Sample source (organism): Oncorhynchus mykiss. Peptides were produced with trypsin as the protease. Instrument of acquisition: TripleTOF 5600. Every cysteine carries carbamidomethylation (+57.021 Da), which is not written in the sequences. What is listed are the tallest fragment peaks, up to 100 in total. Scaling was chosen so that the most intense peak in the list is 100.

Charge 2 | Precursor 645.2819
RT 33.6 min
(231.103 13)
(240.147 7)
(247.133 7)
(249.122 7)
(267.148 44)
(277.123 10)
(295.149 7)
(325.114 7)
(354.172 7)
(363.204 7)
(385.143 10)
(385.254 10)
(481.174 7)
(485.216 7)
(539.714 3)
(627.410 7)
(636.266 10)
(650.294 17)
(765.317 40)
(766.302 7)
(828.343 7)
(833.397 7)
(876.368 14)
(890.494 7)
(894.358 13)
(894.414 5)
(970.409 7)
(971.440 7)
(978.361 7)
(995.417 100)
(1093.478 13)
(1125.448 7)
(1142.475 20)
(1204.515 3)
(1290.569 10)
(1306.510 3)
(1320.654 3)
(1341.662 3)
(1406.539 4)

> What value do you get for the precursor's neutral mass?
(m/z − 1.00728) × 2 = 1288.549 Da.

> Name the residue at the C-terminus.
Lysine, symbol K.

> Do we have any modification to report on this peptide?
None to report.

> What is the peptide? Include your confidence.
FFTEDGTEESK [99%]

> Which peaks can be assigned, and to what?
internal FT 249.12
a2 267.15
b2 295.15
precursor-H2O++ 636.27
y6 650.29
y7 765.32
y8-H2O 876.37
y8 894.36
y9 995.42
b10-H2O 1125.45
y10 1142.48

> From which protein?
26S proteasome non-ATPase regulatory subunit 12 (LOC110485989, A0A8C7W2W9), residues 237 to 247; it is shared, with other genes numbering 3.

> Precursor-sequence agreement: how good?
The error is +2.6 ppm, given a calculated m/z of 645.2802.

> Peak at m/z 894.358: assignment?
You are looking at y8 at m/z 894.358, which corresponds to the last 8 residues (EDGTEESK), charge 1+.

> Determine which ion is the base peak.
m/z 995.417 is due to y9, that is, the last 9 residues (TEDGTEESK), charge 1+.